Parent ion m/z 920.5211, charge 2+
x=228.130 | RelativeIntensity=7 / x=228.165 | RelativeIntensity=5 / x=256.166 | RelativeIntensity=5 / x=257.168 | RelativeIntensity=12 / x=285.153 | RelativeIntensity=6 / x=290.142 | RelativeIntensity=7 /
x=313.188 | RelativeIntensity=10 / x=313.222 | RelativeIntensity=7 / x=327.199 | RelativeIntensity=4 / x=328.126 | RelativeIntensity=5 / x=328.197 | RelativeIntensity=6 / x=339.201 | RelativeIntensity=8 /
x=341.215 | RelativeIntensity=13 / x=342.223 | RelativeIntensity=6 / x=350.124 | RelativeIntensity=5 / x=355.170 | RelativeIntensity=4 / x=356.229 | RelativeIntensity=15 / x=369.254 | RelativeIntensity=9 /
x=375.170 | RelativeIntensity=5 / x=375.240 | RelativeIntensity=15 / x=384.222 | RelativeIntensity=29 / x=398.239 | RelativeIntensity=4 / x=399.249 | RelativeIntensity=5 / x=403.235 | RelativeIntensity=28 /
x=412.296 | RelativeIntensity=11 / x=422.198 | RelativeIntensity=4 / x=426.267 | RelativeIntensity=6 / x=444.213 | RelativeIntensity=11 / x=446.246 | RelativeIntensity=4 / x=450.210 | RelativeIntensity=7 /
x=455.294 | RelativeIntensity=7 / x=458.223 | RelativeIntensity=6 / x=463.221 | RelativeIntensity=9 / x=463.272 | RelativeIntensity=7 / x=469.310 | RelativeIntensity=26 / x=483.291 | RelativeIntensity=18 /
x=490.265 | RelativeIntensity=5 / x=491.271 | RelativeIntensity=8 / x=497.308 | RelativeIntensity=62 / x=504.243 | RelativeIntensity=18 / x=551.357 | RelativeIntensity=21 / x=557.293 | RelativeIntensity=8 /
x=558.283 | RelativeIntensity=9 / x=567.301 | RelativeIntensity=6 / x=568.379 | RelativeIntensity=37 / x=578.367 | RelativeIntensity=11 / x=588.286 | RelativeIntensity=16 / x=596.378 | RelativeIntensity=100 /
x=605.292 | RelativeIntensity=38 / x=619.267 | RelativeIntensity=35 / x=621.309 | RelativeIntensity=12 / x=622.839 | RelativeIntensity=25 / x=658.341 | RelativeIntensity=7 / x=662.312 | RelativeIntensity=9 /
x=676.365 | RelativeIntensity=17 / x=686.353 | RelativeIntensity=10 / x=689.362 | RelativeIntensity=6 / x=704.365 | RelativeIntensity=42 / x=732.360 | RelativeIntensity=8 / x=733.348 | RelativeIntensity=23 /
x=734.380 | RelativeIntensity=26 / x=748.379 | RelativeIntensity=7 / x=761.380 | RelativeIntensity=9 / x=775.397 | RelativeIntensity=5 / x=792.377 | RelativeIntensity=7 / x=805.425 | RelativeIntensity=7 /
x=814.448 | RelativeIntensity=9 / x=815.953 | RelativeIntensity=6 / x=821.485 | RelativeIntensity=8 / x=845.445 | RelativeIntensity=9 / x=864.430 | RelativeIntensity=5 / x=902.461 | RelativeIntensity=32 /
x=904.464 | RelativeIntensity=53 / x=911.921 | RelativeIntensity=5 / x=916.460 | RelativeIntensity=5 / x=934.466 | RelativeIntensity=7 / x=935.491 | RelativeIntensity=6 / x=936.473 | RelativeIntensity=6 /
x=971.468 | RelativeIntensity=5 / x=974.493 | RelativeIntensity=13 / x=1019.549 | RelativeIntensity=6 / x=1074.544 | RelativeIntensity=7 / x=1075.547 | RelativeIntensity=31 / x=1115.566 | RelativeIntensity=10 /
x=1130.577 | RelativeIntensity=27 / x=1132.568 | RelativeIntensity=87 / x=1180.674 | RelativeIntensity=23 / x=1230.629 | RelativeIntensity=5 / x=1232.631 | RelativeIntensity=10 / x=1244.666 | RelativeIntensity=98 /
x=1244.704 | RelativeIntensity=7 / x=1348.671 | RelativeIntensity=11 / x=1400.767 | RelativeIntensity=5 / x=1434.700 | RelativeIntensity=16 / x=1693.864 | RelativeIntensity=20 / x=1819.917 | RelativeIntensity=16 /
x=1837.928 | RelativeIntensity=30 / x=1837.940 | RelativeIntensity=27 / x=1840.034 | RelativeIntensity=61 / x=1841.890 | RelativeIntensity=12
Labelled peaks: 256.166 VGV internal, 285.153 AGVG internal, 313.188 GVGV internal, 313.222 a4, 328.197 y3-NH3, 339.201 PQL internal, 341.215 b4, 497.308 b6, 568.379 a7, 578.367 b7-H2O, 596.378 b7, 621.309 y5, 622.839 y11++, 734.380 y6, 805.425 y7, 814.448 y16++, 821.485 b9, 1019.549 y9, 1130.577 y10-NH3, 1180.674 y11-CH4SO, 1244.666 y11, 1400.767 y13, 1840.034 precursor
Top hit: IVAGVGVPQLTAIM(ox)EAVR
ID confidence: 0.99
Next best: none
Modified residues: oxidation on M14 | Calculated monoisotopic mass: 1839.0288 Da | Intensity explained: 36% | Source protein: Inosine-5'-monophosphate dehydrogenase (guaB, A0A0H3C768) | Protein's organism: Caulobacter vibrioides | Order not shown by the fragments: I1-V2, A3-G4, P8-Q9, L10-T11, M14-R18

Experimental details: Origin (species): Caulobacter vibrioides NA1000. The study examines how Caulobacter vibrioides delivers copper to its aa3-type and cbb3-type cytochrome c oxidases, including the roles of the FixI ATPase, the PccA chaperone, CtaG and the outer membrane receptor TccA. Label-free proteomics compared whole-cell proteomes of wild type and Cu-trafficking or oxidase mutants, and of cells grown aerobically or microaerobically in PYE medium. Protease used: trypsin. Acquisition instrument: timsTOF Pro.